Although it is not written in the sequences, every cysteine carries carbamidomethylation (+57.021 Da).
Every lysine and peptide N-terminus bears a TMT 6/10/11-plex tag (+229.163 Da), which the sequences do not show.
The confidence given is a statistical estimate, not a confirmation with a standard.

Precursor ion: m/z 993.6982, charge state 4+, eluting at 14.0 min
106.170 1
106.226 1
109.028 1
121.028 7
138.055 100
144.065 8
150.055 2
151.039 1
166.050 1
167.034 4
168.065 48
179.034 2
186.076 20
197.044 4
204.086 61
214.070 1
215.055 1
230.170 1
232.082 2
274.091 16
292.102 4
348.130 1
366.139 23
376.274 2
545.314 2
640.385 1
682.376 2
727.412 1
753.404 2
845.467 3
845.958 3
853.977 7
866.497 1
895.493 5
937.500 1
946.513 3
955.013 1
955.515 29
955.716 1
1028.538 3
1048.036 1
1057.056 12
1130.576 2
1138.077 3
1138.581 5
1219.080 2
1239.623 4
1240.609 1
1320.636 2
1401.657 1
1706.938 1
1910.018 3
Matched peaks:
oxonium HexNAc fragment: 138.055
oxonium HexNAc: 204.086
oxonium HexNAc-2H2O: 168.065
Y1++: 955.515
oxonium HexHexNAc: 366.139
oxonium HexNAc-H2O: 186.076
oxonium NeuAc-H2O: 274.091
Y2++: 1057.056
oxonium HexNAc fragment: 144.065
Y0++: 853.977
Y3++ isotope: 1138.581
oxonium NeuAc: 292.102
Y3++: 1138.077
Y1+: 1910.018
Y1+Fuc++: 1028.538
b(4)+: 682.376
b(3)+: 545.314
b(5)+: 753.404
y(1)+: 376.274
b(6)+: 866.497
tag ion: 230.170
y(4)+: 727.412
y(3)+: 640.385
Y0+: 1706.938
Proposed sequence: ESVHAIN[+2262.8143]STYK isolated at M+2 - probable, 90%
Explained intensity: 85% | Bond coverage: 7 of 10 | From protein: Cadherin-1 (CDH1, P08641) | Location: 558-568 | Measured neutral mass: 3970.764 Da (M+2 peak) | Residues whose order the peaks leave open: E1-V3, T9-Y10

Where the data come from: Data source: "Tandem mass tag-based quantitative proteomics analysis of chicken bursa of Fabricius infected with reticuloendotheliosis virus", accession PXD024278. Sample species: Gallus gallus. Experimental condition: strain: specific-pathogen-free chicken; material: bursa of Fabricius; fraction: 8. Proteins were proteolysed with trypsin. Mass spectrometer: Q Exactive Plus. Fragmentation method: HCD.